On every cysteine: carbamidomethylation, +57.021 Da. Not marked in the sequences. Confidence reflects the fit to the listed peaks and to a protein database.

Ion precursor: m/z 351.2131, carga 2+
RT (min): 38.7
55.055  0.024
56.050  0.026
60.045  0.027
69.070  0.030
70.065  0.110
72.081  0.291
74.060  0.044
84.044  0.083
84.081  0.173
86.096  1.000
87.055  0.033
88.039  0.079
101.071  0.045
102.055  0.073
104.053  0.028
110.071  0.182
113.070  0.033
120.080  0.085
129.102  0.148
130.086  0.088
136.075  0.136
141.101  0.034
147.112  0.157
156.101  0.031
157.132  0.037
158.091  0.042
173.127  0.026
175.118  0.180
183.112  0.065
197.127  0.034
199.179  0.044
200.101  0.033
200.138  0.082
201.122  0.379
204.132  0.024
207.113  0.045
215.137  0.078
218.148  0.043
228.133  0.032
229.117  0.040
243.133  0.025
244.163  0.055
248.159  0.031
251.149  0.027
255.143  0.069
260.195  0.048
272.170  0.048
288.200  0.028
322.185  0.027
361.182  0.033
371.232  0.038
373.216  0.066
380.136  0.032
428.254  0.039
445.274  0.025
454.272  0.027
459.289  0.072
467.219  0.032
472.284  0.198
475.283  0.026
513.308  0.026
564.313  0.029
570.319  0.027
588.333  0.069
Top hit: SLGPVTK (0.70)
Observed mass: 700.412 Da
Ion assignments: 60.045 a1+, 70.065 immonium P, 72.081 immonium V, 74.060 immonium T, 84.081 immonium K-NH3, 86.096 immonium L/I, 129.102 y1-H2O+, 130.086 y1-NH3+, 147.112 y1+, 173.127 a2+, 183.112 b2-H2O+, 197.127 internal-PV, 201.122 b2+, 248.159 y2+, 454.272 b5+

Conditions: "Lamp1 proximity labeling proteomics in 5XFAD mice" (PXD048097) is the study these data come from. The specimen is from Mus musculus. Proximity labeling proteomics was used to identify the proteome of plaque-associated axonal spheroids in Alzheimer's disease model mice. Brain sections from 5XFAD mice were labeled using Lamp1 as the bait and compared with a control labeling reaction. Recorded for this sample: treatment: proximity labeling with Lamp1 bait. Enzyme used for proteolysis: trypsin. Fragmentation by HCD; spectra measured on Q Exactive.